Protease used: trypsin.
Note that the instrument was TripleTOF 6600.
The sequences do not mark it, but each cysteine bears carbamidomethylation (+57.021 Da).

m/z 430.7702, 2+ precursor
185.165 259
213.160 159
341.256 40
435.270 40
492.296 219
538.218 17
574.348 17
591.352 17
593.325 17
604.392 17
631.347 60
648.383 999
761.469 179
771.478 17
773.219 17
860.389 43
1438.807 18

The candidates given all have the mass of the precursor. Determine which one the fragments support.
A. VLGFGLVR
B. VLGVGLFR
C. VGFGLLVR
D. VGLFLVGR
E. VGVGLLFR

Answer: B

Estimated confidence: 0.99
Assignments: 185.165 is a2, 213.160 is b2, 435.270 is y3, 492.296 is y4, 591.352 is y5, 631.347 is y6-NH3, 648.383 is y6, 761.469 is y7